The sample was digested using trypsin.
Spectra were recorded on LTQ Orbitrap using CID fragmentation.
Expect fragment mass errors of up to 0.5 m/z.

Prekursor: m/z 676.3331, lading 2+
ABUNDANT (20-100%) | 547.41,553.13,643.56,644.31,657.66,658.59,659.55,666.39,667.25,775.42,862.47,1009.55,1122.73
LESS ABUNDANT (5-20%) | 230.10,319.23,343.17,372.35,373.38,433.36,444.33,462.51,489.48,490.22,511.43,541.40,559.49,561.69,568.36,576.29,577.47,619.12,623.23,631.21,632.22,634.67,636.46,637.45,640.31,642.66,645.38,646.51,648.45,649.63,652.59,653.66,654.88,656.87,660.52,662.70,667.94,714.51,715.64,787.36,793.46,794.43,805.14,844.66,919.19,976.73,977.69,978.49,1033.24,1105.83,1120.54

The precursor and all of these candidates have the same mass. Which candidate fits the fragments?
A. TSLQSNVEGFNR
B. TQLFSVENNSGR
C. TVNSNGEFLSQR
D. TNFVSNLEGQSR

Candidate B. How many b and y ions does each candidate match? 1 for A, 16 for B, 1 for C and 3 for D.

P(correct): 99%
Peak labels:
- b2, 230.10
- y3, 319.23
- b3, 343.17
- y4, 433.36
- a4, 462.51
- b4, 490.22
- y5, 547.41
- b5-H2O, 559.49
- b5, 577.47
- a6, 648.45
- p-H2O²⁺, 667.25
- y7, 775.42
- b7-H2O, 787.36
- y8, 862.47
- y9, 1009.55
- b10, 1120.54
- y10, 1122.73